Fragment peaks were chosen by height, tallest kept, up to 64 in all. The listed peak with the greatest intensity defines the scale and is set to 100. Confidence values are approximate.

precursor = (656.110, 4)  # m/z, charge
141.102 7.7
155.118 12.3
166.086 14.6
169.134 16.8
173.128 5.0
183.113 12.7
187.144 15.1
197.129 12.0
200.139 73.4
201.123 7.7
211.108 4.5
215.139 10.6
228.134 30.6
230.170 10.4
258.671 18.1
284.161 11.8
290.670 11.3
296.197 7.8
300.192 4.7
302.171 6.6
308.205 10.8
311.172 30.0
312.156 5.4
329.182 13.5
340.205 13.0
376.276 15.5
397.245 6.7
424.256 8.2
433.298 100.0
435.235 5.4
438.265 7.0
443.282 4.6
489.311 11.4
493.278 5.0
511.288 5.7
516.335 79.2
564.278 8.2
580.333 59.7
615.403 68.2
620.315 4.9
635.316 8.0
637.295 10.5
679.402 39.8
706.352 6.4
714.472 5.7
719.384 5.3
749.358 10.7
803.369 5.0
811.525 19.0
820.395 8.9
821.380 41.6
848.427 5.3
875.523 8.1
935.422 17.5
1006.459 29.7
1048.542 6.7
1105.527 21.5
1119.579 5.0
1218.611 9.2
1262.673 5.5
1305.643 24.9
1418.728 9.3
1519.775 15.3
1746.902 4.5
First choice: NITLSLVANPSHLEAADPVVM[Oxidation]GK[TMT6plex], very likely
Modifications: oxidation on M21 and a TMT 6/10/11-plex tag on K23
Molecular formula: C112[13C]4H194N29[15N]O36S
Intensity explained: 64%
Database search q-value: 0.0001
Taxon: Mus musculus
Fragment ions:
376.276: y1
433.298: y2
580.333: y3
290.670: y3++
679.402: y4
340.205: y4++
875.523: y6
438.265: y6++
228.134: b2
329.182: b3
1746.902: b17
516.335: y3-CH4SO
258.671: y3-CH4SO++
615.403: y4-CH4SO
308.205: y4-CH4SO++
714.472: y5-CH4SO
811.525: y6-CH4SO
211.108: b2-NH3
311.172: b3-H2O
312.156: b3-NH3
424.256: b4-H2O
511.288: b5-H2O
200.139: a2
284.161: internal-TLS-H2O
296.197: internal-PVV
300.192: internal-SLV
302.171: internal-TLS
435.235: internal-PSHL
564.278: internal-PSHLE
635.316: internal-PSHLEA
230.170: whole tag

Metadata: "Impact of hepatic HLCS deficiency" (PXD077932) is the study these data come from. The sample was prepared from Mus musculus. Sample details: run type: fraction series; material: liver; genotype: Hlcs floxed; time: 24 h fasted; tmt mix: eGFP-injected control and iCre-injected Hlcs liver knockout; fraction: 1. The protease used was trypsin. Which instrument and fragmentation? Orbitrap Fusion Lumos and HCD.